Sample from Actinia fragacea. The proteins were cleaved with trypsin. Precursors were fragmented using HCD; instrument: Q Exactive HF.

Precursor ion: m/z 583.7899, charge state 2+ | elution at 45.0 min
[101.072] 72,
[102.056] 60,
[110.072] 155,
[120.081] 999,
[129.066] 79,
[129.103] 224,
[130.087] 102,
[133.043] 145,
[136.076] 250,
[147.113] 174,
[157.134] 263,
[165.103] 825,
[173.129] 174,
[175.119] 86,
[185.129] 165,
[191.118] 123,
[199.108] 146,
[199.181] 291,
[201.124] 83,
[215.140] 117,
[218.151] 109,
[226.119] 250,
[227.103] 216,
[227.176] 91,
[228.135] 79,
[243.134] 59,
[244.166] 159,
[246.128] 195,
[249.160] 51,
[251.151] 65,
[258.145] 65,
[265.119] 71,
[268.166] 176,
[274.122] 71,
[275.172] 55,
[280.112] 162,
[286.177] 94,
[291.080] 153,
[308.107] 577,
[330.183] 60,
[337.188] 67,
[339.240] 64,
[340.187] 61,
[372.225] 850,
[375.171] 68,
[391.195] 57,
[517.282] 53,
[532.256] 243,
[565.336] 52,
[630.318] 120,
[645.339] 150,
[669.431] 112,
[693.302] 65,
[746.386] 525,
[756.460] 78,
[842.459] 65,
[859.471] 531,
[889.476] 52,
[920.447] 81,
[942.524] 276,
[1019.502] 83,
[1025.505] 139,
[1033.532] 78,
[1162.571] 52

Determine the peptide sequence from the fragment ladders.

The neutral mass is 1165.565 Da for the 2+ precursor at m/z 583.7899.

The y series is read from the C-terminus and starts from water plus a proton (19.018):
y1 147.113: +128.095 = K
y2 275.172: +128.059 = Q
y3 372.225: +97.053 = P
y4 532.256: +160.031 = C(+57.02)
y5 645.339: +113.083 = L/I
y6 746.386: +101.047 = T
y7 859.471: +113.085 = L/I
y8 1019.502: +160.031 = C(+57.02)
The whole peptide (MH+) lies 147.07 above the last y ion, matching F

Matched peptide: FC(cam)ITLC(cam)PQK. Calculated mass: 1165.562 Da. Telling L from I takes more than these masses.

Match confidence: secure
Matched peaks: y1 (147.11), y2 (275.17), y3 (372.23), y4 (532.26), y5 (645.34), y6 (746.39), y7 (859.47), y8 (1019.50), b2 (308.11), y1-H2O (129.10), y1-NH3 (130.09), y2-NH3 (258.15), a2 (280.11), int. IT (215.14), int. PQ (226.12), int. C(cam)I-CO (246.13), int. C(cam)I (274.12), int. C(cam)IT (375.17), immonium Q (101.07), immonium F (120.08), immonium C(cam) (133.04)